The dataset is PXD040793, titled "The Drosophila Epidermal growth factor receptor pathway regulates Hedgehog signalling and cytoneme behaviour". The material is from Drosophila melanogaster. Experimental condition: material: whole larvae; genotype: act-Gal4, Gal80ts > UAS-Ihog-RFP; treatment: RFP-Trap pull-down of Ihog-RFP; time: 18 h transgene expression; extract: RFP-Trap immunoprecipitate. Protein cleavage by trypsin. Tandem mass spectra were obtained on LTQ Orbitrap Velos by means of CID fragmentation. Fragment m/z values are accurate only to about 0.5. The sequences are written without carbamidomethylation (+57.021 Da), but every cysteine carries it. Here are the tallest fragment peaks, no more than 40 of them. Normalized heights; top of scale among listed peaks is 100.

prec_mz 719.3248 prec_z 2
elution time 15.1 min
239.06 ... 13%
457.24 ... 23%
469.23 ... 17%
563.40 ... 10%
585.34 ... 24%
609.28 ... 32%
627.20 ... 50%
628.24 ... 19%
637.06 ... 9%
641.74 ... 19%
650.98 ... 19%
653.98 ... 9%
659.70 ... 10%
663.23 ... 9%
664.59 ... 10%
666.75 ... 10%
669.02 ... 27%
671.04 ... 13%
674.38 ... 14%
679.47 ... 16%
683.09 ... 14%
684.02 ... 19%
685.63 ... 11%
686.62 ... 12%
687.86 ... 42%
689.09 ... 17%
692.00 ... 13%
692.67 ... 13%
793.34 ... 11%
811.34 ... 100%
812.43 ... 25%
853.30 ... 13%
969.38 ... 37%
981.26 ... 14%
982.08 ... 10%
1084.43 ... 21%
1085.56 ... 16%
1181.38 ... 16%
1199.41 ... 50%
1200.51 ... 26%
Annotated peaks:
b2	239.06
y4	457.24
b4	469.23
y5	585.34
b6-H2O	609.28
b6	627.20
b6 M+1	628.24
b12++	641.74
y12++	669.02
y7-H2O	793.34
y7	811.34
y7 M+1	812.43
b8	853.30
y9	969.38
b9	981.26
b9 M+1	982.08
y10	1084.43
y10 M+1	1085.56
y11-H2O	1181.38
y11	1199.41
y11 M+1	1200.51
First choice: THDDGTPEKPFGH (confidence 0.99)
Chemical formula: C62H88N18O22; Explained intensity: 68%; Backbone bonds with an ion: 8 of 12; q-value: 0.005; Precursor neutral mass: 1436.635 Da; Specificity: one end was not made by the enzyme